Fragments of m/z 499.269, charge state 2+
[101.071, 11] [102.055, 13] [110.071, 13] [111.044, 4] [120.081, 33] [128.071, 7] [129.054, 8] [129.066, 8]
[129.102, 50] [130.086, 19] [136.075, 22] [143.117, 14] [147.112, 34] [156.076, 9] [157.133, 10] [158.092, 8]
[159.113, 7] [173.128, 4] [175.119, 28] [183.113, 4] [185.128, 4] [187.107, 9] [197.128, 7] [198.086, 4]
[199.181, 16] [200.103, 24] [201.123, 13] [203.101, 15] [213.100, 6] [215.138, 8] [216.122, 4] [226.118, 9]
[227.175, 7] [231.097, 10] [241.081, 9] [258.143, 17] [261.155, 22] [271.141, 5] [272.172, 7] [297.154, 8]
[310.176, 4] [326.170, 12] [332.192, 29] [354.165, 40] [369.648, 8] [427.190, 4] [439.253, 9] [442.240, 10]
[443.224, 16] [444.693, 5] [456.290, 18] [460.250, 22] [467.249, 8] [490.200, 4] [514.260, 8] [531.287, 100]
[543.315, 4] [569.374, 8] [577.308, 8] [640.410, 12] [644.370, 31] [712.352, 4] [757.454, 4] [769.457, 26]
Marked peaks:
y1 +K: 147.112
y2 +N: 261.155
y3 +A: 332.192
y4 +Q: 460.250
y5 +A: 531.287
y6 +L: 644.370
y7 +L: 757.454
b2 +[-17.0265]-QE: 241.081
b3 +L: 354.165
b4 +L: 467.249
y1-H2O: 129.102
y1-NH3: 130.086
y4-H2O: 442.240
y4-NH3: 443.224
y5-NH3: 514.260
a3: 326.170
a4: 439.253
int. AQA: 271.141
Imm-Q: 101.071
Imm-E: 102.055
Candidates, best first:
1. [-17.0265]-QELLAQANK: near certain, 99%
Modifications: cyclisation to pyroglutamate on the N-terminus
Elemental formula: C43H72N12O15
Monoisotopic mass: 996.5240 Da
Intensity explained: 50%
Protein's organism: Homo sapiens
Order not shown by the fragments: Q1-E2

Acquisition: The sample analysed here came from Homo sapiens. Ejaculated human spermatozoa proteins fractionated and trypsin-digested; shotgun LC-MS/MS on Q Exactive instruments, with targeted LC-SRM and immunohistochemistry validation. The sample: material: ejaculated spermatozoa. Enzymatic digestion was performed using trypsin. The data were collected using HCD fragmentation.